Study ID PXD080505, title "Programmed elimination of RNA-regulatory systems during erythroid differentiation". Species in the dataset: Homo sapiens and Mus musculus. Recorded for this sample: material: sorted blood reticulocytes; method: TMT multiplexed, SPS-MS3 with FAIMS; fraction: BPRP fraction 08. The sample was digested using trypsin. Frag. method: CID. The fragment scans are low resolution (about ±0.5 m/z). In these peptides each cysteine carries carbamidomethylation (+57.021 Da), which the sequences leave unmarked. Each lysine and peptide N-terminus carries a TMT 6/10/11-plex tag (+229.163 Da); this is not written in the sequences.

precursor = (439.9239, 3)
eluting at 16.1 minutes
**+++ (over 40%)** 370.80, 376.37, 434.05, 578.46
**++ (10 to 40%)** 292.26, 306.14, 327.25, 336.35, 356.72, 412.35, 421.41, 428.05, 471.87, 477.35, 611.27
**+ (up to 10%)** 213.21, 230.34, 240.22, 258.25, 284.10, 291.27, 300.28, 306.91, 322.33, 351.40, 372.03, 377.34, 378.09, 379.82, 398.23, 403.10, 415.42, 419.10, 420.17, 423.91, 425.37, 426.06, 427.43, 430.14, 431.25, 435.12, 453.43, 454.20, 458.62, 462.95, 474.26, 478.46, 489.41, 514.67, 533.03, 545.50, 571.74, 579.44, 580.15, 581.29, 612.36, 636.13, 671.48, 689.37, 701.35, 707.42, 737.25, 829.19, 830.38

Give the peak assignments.
376.37	y1 +K
477.35	y2 +T
578.46	y3 +T
707.42	y4 +E
474.26	b2 +FP
611.27	b3 +H
306.14	b3++
370.80	b4++ +E
421.41	b5++ +T
412.35	b5-H2O++
434.05	parent-H2O+++
478.46	y2 13C
579.44	y3 13C
612.36	b3 13C

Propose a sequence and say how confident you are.
FPHETTK (confidence 99%)